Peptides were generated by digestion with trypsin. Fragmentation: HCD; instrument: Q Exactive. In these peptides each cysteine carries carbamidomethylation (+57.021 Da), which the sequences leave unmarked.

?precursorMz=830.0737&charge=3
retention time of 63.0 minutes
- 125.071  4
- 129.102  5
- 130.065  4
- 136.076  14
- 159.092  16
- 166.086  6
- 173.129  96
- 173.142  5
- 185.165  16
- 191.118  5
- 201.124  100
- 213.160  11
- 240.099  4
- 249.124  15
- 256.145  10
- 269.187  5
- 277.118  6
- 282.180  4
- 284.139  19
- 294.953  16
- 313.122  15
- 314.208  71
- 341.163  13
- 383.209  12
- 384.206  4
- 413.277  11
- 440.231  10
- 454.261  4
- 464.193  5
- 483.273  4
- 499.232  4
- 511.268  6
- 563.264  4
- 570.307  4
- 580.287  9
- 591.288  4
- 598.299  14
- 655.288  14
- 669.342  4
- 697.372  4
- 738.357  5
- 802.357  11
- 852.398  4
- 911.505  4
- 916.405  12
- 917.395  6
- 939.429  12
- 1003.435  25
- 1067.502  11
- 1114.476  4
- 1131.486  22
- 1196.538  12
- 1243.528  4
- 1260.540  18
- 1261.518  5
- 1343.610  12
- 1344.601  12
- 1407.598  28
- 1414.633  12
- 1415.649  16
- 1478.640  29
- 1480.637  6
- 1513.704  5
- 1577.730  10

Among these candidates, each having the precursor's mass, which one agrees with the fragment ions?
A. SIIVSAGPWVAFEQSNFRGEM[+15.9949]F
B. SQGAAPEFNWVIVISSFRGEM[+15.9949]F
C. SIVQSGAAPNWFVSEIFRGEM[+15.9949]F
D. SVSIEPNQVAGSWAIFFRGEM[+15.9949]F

Answer: A (SIIVSAGPWVAFEQSNFRGEM[+15.9949]F).

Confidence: 0.99
Annotated peaks: 159.092: imm(W), 166.086: y1, 173.129: a2, 185.165: int. IV-CO, 201.124: b2, 213.160: int. IV, 249.124: y2-CH4SO, 256.145: int. PW-CO, 277.118: int. FE, 284.139: int. PW, 313.122: y2, 314.208: b3, 341.163: int. GPW, 383.209: int. PWV, 413.277: b4, 440.231: int. GPWV, 591.288: y5-CH4SO, 655.288: y5, 738.357: y6-CH4SO, 802.357: y6, 852.398: y7-CH4SO, 911.505: b9, 916.405: y7, 939.429: y8-CH4SO, 1003.435: y8, 1114.476: y9-NH3, 1131.486: y9, 1196.538: y10-CH4SO, 1260.540: y10, 1343.610: y11-CH4SO, 1407.598: y11, 1414.633: y12-CH4SO, 1415.649: y12-CH4SO isotope, 1478.640: y12, 1513.704: y13-CH4SO